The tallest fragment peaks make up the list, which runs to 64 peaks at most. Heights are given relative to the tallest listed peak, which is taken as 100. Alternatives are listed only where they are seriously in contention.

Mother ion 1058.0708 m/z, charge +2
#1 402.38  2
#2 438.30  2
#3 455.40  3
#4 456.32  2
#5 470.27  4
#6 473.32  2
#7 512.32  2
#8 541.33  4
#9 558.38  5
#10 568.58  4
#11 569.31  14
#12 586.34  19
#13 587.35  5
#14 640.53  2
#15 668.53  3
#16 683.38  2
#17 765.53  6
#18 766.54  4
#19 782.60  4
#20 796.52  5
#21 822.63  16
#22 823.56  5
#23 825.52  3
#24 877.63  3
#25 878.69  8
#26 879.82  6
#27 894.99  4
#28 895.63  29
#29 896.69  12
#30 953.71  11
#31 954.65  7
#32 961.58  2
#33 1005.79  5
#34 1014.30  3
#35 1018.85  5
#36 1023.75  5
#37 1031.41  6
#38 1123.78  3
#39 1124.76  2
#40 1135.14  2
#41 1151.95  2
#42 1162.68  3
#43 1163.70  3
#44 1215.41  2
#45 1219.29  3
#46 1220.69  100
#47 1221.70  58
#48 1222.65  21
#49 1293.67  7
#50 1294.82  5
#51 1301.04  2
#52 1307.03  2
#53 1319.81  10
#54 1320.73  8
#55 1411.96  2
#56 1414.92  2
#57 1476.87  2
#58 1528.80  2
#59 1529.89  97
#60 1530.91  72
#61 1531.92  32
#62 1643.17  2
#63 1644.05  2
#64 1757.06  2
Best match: AMGVNIPIVPGIMPITNYSK
Match confidence: 0.90
Chemical formula: C96H159N23O26S2 | Monoisotopic mass: 2114.1268 Da | Explained intensity: 78% | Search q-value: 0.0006
Assignments:
#1 402.38  2 ?
#2 438.30  2 ?
#3 455.40  3 b5-H2O+
#4 456.32  2 ?
#5 470.27  4 ?
#6 473.32  2 b5+
#7 512.32  2 ?
#8 541.33  4 ?
#9 558.38  5 a6+
#10 568.58  4 ?
#11 569.31  14 b6-NH3+
#12 586.34  19 b6+
#13 587.35  5 b6+ isotope
#14 640.53  2 ?
#15 668.53  3 ?
#16 683.38  2 b7+
#17 765.53  6 y14++
#18 766.54  4 ?
#19 782.60  4 ?
#20 796.52  5 b8+
#21 822.63  16 y7+
#22 823.56  5 y7+ isotope
#23 825.52  3 ?
#24 877.63  3 b9-H2O+
#25 878.69  8 b9-NH3+
#26 879.82  6 ?
#27 894.99  4 ?
#28 895.63  29 b9+
#29 896.69  12 b9+ isotope
#30 953.71  11 y8+
#31 954.65  7 y8+ isotope
#32 961.58  2 ?
#33 1005.79  5 ?
#34 1014.30  3 ?
#35 1018.85  5 ?
#36 1023.75  5 ?
#37 1031.41  6 ?
#38 1123.78  3 y10+
#39 1124.76  2 y10+ isotope
#40 1135.14  2 ?
#41 1151.95  2 ?
#42 1162.68  3 b12+
#43 1163.70  3 ?
#44 1215.41  2 ?
#45 1219.29  3 ?
#46 1220.69  100 y11+
#47 1221.70  58 y11+ isotope
#48 1222.65  21 ?
#49 1293.67  7 b13+
#50 1294.82  5 b13+ isotope
#51 1301.04  2 ?
#52 1307.03  2 ?
#53 1319.81  10 y12+
#54 1320.73  8 y12+ isotope
#55 1411.96  2 ?
#56 1414.92  2 y13-H2O+
#57 1476.87  2 ?
#58 1528.80  2 ?
#59 1529.89  97 y14+
#60 1530.91  72 y14+ isotope
#61 1531.92  32 ?
#62 1643.17  2 ?
#63 1644.05  2 ?
#64 1757.06  2 y16+

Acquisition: Digestion of the proteins employed trypsin. The data come from LTQ Orbitrap Velos. Fragment masses are of low resolution, good to about 0.5 m/z.